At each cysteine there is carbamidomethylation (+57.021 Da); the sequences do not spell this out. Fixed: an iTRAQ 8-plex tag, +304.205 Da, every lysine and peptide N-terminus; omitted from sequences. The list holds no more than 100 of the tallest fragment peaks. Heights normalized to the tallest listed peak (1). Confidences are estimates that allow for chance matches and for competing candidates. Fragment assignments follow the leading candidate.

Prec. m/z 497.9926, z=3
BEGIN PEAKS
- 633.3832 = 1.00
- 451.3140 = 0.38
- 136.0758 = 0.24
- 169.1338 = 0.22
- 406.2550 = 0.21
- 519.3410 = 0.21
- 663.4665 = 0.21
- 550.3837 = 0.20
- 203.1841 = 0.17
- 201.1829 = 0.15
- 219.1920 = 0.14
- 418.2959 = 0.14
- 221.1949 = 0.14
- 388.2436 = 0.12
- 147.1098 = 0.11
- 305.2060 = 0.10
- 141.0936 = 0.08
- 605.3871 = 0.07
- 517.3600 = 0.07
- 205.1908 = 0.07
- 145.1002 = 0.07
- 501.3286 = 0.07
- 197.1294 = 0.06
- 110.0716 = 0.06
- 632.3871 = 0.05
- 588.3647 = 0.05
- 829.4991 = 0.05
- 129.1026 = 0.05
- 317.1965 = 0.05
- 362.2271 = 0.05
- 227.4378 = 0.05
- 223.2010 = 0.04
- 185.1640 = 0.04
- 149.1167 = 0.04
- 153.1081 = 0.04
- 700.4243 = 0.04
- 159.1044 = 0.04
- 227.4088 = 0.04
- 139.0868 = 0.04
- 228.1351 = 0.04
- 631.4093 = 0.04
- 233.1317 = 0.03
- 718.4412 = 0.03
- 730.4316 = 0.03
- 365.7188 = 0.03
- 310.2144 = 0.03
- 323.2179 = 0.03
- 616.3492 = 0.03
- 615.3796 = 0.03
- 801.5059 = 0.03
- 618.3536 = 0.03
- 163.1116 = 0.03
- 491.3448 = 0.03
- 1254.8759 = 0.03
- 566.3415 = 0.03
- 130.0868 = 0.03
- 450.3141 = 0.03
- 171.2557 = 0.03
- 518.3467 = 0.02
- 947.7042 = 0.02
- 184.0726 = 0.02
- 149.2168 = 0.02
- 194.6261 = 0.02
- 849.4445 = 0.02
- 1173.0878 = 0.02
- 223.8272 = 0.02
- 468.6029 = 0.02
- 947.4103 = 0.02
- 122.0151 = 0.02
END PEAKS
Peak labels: 451.3140 y1 +K; 550.3837 y2 +V; 663.4665 y3 +L; 406.2550 b1 +T; 519.3410 b2 +L; 633.3832 b3 +N; 730.4316 b4 +P; 829.4991 b5 +V; 501.3286 b2-H2O; 615.3796 b3-H2O; 616.3492 b3-NH3; 491.3448 a2; 605.3871 a3; 801.5059 a5
Rank 1: TLNPVLVK
Est. probability: 0.99
Calculated monoisotopic mass: 1490.9646 Da
Share of listed intensity explained: 44%
Bond coverage: 7 of 7
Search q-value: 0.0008
Neutral mass: 1490.956 Da
Order taken from the database: none

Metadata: The sample analysed here came from Capra hircus. Conditions of this sample: strain: Anhui white goat; material: ovary; itraq mix: prepubertal and pubertal ovaries. Digestion: trypsin. Acquired on Q Exactive HF.